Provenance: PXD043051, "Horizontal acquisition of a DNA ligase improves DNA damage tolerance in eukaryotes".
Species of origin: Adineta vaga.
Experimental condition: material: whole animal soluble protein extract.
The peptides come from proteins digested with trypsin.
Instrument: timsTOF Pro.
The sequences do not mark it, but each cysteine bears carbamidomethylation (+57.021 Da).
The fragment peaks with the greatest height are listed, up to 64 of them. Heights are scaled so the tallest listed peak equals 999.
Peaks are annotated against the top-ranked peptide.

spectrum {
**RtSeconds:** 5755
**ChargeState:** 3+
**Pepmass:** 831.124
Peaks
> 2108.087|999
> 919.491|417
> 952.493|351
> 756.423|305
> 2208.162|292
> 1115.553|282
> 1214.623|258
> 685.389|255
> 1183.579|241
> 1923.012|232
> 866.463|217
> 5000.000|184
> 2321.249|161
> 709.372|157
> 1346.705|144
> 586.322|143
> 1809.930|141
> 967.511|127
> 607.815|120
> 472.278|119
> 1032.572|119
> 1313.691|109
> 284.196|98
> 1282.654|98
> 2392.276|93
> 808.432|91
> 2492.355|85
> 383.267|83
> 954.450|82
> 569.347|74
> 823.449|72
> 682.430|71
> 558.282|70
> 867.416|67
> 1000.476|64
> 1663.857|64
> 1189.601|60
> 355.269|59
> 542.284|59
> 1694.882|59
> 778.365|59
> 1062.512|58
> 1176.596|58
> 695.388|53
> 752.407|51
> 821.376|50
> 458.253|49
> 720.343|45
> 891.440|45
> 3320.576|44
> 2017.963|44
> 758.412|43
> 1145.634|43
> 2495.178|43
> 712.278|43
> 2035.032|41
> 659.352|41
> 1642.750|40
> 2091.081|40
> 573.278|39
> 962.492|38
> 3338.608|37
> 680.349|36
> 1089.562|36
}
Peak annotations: y4 at 472.278; y5 at 586.322; y6 at 685.389; y7 at 756.423; y8 at 919.491; y9 at 1032.572; y15 at 1809.930; y16 at 1923.012; y18 at 2208.162; y19 at 2321.249; y20 at 2392.276; b3 at 284.196; b4 at 383.267; b5 at 569.347; b6 at 682.430; b9 at 1089.562; b11 at 1346.705; y17-H2O at 2091.081; a4 at 355.269
Candidates:
  VALVWLDEYKELIYAVNPDIK - 0.99
Elemental formula: C119H183N25O33
Theoretical neutral mass: 2490.3410 Da
Backbone bonds with an ion: 14 of 20
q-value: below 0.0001